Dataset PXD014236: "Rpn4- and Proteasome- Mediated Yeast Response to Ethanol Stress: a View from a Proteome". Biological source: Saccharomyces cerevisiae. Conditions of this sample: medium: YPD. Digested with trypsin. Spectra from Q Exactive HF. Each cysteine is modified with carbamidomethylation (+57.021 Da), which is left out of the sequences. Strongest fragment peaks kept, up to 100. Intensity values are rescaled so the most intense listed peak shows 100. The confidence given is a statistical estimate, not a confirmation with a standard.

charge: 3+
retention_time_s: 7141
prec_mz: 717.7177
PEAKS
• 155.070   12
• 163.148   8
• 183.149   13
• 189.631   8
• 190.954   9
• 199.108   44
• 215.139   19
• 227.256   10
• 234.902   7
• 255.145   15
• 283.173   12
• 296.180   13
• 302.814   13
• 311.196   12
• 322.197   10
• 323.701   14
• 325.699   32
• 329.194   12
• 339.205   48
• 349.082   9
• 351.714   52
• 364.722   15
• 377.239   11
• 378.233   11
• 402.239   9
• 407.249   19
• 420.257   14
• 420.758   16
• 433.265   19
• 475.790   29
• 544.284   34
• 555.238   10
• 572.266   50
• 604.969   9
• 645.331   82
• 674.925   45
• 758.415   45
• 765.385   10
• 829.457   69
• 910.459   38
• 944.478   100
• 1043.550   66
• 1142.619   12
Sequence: LTDQNPIQVVVDAITNTGPR
Estimated confidence: 99%
Matched intensity: 56% | Bonds covered: 11 of 19 | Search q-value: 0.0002 | Protein match: Small ribosomal subunit protein uS7 (RPS5, P26783) | Residues: 124-143 | Taxon: Saccharomyces cerevisiae | Peptide ends: one end was not made by the enzyme
Annotation:
| m/z | ion |
|---|---|
| 944.478 | y9 |
| 645.331 | y6 |
| 829.457 | y8 |
| 1043.550 | y10 |
| 572.266 | b5 |
| 339.205 | int PIQ |
| 758.415 | y7 |
| 910.459 | b8 |
| 544.284 | y5 |
| 215.139 | b2 |
| 255.145 | y2-NH3 |
| 329.194 | y3 |
| 1142.619 | y11 |
| 765.385 | b7-NH3 |
| 555.238 | b5-NH3 |